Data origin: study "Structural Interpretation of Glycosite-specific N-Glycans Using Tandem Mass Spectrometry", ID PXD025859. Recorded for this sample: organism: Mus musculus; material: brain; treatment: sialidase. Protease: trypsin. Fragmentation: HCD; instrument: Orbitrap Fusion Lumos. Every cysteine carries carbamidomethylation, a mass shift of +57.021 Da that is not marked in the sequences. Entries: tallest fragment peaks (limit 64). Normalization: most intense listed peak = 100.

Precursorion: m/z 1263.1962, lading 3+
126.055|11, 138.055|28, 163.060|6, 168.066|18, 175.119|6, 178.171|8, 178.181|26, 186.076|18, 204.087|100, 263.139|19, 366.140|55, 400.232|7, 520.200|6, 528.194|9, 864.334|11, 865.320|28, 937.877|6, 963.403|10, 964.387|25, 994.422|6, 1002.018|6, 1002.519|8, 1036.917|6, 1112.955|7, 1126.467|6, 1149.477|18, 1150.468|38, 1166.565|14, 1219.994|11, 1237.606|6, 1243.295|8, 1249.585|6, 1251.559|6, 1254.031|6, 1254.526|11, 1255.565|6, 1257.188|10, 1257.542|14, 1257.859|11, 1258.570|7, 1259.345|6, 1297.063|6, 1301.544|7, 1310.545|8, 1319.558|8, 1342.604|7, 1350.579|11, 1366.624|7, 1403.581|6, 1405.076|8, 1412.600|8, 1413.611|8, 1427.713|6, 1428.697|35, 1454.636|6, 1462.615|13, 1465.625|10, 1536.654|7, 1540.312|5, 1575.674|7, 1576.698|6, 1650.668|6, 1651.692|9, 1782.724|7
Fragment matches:
ion	m/z
y1	175.119
y4	520.200
y7	865.320
y8	964.387
y9	1150.468
y11	1350.579
y12	1465.625
y13	1536.654
y14	1651.692
y15	1782.724
b13	1575.674
b19++	1126.467
b23++	1319.558
b24++	1412.600
b16-H2O++	937.877
b17-H2O++	994.422
b23-H2O++	1310.545
b24-H2O++	1403.581
prec-H2O+++	1257.188
Proposed sequence: TETYDDYKDETTIDDSIMDADSLWVDTQ[Deamidated]DDDR
How sure: very likely, 85%
Runners-up: nothing close
PTMs: deamidation on Q28 | Molecular formula: C157H231N37O70S | Share of listed intensity explained: 26% | Bonds covered: 11 of 31 | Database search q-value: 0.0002 | Measured neutral mass: 3786.567 Da